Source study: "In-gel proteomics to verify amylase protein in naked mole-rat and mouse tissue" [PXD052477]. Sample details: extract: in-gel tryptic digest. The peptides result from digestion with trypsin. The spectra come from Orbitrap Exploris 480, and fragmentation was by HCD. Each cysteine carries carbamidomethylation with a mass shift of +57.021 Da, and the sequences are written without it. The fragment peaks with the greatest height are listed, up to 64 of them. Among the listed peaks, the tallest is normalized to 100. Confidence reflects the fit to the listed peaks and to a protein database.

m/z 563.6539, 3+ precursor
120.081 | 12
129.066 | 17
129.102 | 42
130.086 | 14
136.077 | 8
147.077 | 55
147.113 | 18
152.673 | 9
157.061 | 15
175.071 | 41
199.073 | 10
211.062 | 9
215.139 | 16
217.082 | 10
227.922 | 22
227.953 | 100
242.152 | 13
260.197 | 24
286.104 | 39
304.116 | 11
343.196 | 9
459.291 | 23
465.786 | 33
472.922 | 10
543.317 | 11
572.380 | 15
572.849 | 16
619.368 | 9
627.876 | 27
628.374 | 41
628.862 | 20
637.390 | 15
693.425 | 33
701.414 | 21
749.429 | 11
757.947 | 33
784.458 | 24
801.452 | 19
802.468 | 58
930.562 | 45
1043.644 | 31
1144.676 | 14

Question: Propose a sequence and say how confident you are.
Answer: SSELQTIKTELAQIK
Conf.: firm

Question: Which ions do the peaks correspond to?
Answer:
| m/z | ion |
|---|---|
| 129.102 | y1-H2O |
| 130.086 | y1-NH3 |
| 147.077 | a2 |
| 147.113 | y1 |
| 157.061 | b2-H2O |
| 175.071 | b2 |
| 199.073 | internal SE-H2O |
| 215.139 | internal TI |
| 217.082 | internal SE |
| 242.152 | internal LQ |
| 260.197 | y2 |
| 286.104 | b3-H2O |
| 304.116 | b3 |
| 343.196 | internal LQT |
| 459.291 | y4 |
| 465.786 | y8 2+ |
| 572.380 | y5 |
| 572.849 | y10 2+ |
| 627.876 | y11-H2O 2+ |
| 628.374 | y11-NH3 2+ |
| 693.425 | y12 2+ |
| 701.414 | y6 |
| 749.429 | y13-NH3 2+ |
| 757.947 | y13 2+ |
| 784.458 | y7-H2O |
| 801.452 | y14 2+ |
| 802.468 | y7 |
| 930.562 | y8 |
| 1043.644 | y9 |
| 1144.676 | y10 |